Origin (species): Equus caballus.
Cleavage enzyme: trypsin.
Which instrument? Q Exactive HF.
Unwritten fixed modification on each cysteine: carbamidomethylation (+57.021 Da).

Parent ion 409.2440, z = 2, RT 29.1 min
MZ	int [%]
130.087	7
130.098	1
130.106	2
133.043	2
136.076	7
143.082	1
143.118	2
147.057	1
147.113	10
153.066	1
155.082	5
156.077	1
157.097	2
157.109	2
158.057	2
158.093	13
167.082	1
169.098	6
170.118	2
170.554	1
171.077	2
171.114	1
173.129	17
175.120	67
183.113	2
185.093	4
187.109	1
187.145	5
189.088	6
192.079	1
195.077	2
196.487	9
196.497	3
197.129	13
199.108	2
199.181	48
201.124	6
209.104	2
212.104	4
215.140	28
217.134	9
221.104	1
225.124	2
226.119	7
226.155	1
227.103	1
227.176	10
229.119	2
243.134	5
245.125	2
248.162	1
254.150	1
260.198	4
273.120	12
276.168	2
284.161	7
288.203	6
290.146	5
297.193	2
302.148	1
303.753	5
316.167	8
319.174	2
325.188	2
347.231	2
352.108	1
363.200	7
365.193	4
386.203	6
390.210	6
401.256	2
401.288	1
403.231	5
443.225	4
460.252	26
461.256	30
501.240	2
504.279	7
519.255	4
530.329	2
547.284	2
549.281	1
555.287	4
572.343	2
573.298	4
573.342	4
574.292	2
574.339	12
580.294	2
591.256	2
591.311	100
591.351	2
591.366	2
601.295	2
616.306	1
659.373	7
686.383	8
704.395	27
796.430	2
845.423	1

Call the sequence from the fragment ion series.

A precursor at m/z 409.2440 with charge 2+ means a neutral mass of 816.473 Da.

Beginning at water plus a proton (19.018), read the y ions from the C-terminus:
y1 175.120: +156.102 = R
y2 290.146: +115.026 = D
y3 403.231: +113.085 = L/I
y4 504.279: +101.048 = T
y5 591.311: +87.032 = S
y6 704.395: +113.084 = L/I
Gap between the last y ion and the whole peptide (MH+): 113.09 = L/I

The spectrum is assigned to ILSTIDR, calculated mass 816.471 Da. The ladders do not distinguish L from I.

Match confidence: 0.99
Annotation:
y5	591.311
y1	175.120
a2	199.181
internal TI	215.140
y6	704.395
internal LS-CO	173.129
y1-NH3	158.093
internal TI-H2O	197.129
y2-NH3	273.120
b2	227.176
y6-H2O	686.383
y4	504.279
internal ST	189.088
y3-NH3	386.203
internal LS	201.124
internal TI-CO	187.145
y3	403.231
y2	290.146
y5-H2O	573.298
internal ID	229.119
internal ST-H2O	171.077
y1-H2O	157.109
internal LS-H2O	183.113